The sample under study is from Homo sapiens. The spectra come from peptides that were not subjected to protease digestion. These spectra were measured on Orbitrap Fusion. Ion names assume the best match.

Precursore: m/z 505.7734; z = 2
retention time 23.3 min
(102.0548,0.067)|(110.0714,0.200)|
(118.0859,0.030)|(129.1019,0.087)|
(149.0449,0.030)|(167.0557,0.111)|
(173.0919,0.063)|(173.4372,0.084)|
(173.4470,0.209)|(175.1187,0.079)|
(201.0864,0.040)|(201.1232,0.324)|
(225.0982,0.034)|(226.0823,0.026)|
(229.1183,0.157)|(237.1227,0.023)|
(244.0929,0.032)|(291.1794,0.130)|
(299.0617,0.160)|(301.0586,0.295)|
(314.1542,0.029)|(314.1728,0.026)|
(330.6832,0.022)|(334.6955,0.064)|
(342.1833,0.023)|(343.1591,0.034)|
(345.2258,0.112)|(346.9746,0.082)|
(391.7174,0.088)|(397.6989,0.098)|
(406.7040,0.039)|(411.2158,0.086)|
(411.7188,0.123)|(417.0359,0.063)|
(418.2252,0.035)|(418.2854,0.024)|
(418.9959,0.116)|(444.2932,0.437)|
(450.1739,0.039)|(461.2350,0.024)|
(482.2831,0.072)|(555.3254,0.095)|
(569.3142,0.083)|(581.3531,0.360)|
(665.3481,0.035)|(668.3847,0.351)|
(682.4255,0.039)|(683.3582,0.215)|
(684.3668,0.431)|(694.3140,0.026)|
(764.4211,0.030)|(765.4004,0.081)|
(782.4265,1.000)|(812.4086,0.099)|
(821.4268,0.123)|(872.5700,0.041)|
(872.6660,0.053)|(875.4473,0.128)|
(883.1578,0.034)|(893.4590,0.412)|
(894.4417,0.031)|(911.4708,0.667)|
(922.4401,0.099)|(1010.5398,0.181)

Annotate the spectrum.
imm. E = 102.0548, imm. H = 110.0714, y1 = 118.0859, a2 = 201.1232, int(SH) = 225.0982, int(EN-H2O) = 226.0823, b2 = 229.1183, int(EN) = 244.0929, y5(2+) = 291.1794, y6(2+) = 334.6955, b3 = 343.1591, y7(2+) = 391.7174, y4 = 444.2932, y5 = 581.3531, y6 = 668.3847, y7-H2O = 764.4211, y7-NH3 = 765.4004, y7 = 782.4265, b8-H2O = 875.4473, b8 = 893.4590, y8-NH3 = 894.4417, y8 = 911.4708, parent = 1010.5398

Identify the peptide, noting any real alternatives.
VENSHGLRV (confidence 0.99)

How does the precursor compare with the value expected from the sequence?
Theoretical m/z 505.7725; mass error +1.7 ppm.